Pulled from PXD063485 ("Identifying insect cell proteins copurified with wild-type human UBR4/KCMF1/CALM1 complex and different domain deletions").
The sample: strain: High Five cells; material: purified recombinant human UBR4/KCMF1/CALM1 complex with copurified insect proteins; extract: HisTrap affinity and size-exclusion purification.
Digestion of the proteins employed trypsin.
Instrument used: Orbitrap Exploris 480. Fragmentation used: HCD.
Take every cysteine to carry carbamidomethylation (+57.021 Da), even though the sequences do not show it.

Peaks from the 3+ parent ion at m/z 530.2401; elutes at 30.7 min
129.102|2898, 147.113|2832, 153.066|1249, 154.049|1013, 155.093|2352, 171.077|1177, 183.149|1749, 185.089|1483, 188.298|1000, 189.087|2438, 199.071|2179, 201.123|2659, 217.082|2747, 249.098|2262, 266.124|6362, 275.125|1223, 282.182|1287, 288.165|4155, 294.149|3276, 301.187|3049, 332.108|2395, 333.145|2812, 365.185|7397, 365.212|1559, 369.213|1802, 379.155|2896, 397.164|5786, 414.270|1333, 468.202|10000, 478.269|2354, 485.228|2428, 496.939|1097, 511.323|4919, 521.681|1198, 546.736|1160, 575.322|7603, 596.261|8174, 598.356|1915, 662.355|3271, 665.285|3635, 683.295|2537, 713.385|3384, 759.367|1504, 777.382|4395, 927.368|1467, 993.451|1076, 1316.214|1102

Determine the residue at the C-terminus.
Lysine [K].

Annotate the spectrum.
147.113: y1 +K; 294.149: y2 +M[+15.9949]; 365.185: y3 +A; 478.269: y4 +I; 575.322: y5 +P; 288.165: y5^2+; 662.355: y6 +S; 777.382: y7 +D; 993.451: y9 +SE; 266.124: b2 +HQ; 397.164: b3 +M; 468.202: b4 +A; 596.261: b5 +Q; 683.295: b6 +S; 927.368: b8 +ED; 129.102: y1-H2O; 301.187: y3-CH4SO; 414.270: y4-CH4SO; 511.323: y5-CH4SO; 598.356: y6-CH4SO; 713.385: y7-CH4SO; 759.367: y7-H2O; 249.098: b2-NH3; 379.155: b3-H2O; 665.285: b6-H2O; 333.145: b6-H2O^2+; 189.087: SE-CO internal; 199.071: SE-H2O internal; 217.082: SE internal; 282.182: PIA internal; 332.108: SED internal; 369.213: SPIA internal

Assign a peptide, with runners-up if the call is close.
HQMAQSEDSPIAM[+15.9949]K
Estimated confidence: very high, 99%